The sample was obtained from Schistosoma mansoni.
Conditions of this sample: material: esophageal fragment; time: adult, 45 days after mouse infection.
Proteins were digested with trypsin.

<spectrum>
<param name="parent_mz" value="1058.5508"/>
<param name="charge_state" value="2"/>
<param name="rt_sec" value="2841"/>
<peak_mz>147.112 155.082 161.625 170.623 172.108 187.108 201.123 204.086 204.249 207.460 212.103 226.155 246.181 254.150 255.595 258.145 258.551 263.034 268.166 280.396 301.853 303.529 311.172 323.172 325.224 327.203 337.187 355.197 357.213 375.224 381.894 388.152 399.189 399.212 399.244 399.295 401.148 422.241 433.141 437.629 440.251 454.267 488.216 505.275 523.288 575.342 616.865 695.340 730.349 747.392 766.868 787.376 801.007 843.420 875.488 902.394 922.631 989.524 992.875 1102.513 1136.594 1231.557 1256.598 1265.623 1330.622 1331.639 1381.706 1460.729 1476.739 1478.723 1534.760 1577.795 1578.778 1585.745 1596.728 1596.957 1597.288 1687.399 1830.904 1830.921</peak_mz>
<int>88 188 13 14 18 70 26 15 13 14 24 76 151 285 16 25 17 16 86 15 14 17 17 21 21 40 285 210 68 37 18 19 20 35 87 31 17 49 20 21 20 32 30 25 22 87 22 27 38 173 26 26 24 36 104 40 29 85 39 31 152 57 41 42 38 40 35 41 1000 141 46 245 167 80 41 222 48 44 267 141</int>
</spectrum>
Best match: VSVPGVTPNEFNKGDSIEVK (prob. 0.99)
PTMs: none
Calculated mass: 2115.0848 Da
Error: +1.1 ppm
Backbone bonds with an ion: 14 of 19
Protein match: Transmembrane 9 superfamily member (A0A5K4F0B1)
Position in protein: 19-38
Neutral mass: 2115.087 Da
Order taken from the database: V1-S2, P4-G5, P8-N9, G14-D15, S16-I17
Explained peaks:
- 147.11: y1
- 155.08: PG internal
- 187.11: b2
- 201.12: VT internal
- 212.10: PN internal
- 246.18: y2
- 254.15: VPG internal
- 258.15: GVT internal
- 268.17: b3-18
- 355.20: PGVT internal
- 357.21: y3-18
- 375.22: y3
- 422.24: b5-18
- 440.25: b5
- 488.22: PNEF internal
- 575.34: y5
- 730.35: y7-17
- 747.39: y7
- 875.49: y8
- 989.52: y9
- 1136.59: y10
- 1265.62: y11
- 1476.74: y13
- 1577.80: y14
- 1830.92: y17